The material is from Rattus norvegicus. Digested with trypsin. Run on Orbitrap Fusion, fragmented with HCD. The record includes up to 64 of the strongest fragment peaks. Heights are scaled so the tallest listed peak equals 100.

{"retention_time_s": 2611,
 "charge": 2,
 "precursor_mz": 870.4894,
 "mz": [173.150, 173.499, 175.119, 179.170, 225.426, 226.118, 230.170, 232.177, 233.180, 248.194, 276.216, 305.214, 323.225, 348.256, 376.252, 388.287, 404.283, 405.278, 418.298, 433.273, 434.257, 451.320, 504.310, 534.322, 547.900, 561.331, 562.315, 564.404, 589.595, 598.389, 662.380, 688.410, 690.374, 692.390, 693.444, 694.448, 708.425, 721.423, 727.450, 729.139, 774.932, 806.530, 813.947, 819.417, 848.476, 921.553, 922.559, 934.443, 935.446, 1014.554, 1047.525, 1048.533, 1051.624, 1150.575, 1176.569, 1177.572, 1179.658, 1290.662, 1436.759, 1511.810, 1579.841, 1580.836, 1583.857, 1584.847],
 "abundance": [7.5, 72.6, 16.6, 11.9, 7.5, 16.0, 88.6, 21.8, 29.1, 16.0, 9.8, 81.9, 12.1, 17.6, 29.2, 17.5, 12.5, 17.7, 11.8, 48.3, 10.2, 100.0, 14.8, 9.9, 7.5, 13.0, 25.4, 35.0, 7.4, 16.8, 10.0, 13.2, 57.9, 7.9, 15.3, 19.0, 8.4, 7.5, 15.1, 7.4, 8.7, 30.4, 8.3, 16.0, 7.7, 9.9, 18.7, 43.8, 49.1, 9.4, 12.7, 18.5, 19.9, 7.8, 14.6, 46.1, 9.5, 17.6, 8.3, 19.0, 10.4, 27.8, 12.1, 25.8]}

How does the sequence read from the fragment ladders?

The precursor m/z of 870.4894 at charge 2+ translates to a neutral mass of 1738.964 Da.

Stepping through the y ions from the C-terminus, beginning from water plus a proton (19.018):
y1 451.320: +432.302 = K(+304.21)
y2 564.404: +113.084 = L/I
y3 693.444: +129.040 = E
y4 806.530: +113.086 = L/I
y5 921.553: +115.023 = D
Delta (MH+ - last y): 818.42 = an unread stretch

b ions in order from the N-terminus, measured from a proton (1.007):
b1 433.273: +432.266 = Q with the terminal +304.21
b2 562.315: +129.042 = E
b3 690.374: +128.059 = Q
b4 819.417: +129.043 = E
b5 934.443: +115.026 = D
b6 1047.525: +113.082 = L/I
b7 1176.569: +129.044 = E
From the last b ion to the whole peptide (MH+ - H2O): 545.39 = a gap that may be K(+304.21) + L/I (this step gives no order)

The assignment is (+304.21)-QEQEDLELK(+304.21), and calculation gives its mass as 1738.960 Da. Note that the steps do not separate L from I.

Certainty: very strong, 99%
Interpreted peaks: 451.320 [y1] | 564.404 [y2] | 693.444 [y3] | 806.530 [y4] | 921.553 [y5] | 433.273 [b1] | 562.315 [b2] | 690.374 [b3] | 819.417 [b4] | 934.443 [b5] | 1047.525 [b6] | 1176.569 [b7] | 1290.662 [y8-NH3] | 405.278 [a1] | 534.322 [a2] | 662.380 [a3] | 305.214 [whole tag] | 935.446 [b5 13C]